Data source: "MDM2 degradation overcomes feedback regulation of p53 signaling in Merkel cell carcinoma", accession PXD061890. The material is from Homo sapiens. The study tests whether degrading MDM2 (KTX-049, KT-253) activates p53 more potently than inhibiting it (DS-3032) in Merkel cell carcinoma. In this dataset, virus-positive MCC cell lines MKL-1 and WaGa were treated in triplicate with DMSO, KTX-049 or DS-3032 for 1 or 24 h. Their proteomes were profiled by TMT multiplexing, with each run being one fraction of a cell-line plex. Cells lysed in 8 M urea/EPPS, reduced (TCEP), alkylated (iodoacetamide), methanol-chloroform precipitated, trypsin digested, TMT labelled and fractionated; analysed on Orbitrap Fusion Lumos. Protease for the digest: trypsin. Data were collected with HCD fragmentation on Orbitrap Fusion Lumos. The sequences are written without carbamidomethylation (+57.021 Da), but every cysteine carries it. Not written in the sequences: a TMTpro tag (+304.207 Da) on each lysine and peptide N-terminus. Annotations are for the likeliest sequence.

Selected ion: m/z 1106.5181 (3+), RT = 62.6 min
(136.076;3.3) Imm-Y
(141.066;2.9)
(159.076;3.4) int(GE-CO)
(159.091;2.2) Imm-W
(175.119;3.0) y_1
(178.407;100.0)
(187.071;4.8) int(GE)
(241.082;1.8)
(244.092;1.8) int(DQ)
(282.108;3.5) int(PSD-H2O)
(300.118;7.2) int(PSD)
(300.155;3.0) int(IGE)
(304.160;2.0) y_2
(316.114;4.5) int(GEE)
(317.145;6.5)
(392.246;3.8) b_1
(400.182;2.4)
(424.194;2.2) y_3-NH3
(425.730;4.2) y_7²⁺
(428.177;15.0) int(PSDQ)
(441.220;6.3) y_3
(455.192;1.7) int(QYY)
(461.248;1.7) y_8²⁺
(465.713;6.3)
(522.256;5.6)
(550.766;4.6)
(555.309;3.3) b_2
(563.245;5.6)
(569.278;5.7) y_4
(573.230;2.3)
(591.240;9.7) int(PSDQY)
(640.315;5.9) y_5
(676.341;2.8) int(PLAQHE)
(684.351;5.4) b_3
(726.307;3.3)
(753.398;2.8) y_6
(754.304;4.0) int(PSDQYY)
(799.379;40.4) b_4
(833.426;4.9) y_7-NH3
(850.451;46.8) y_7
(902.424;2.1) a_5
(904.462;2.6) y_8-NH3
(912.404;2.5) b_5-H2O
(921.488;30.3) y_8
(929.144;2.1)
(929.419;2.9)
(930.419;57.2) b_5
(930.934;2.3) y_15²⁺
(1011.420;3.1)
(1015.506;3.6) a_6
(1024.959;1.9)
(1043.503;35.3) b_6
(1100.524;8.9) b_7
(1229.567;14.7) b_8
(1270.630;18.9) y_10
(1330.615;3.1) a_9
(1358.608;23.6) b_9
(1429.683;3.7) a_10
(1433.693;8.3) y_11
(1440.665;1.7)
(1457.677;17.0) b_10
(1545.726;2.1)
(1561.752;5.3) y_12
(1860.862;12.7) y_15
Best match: SYEDMIGEEVPSDQYYWAPLAQHER (very strong)
Mods: only the fixed ones
Chemical formula: C142[13C]7H214N34[15N]2O48S
Matched intensity: 75%
Residues the ladder does not order: P11-D13, Y16-W17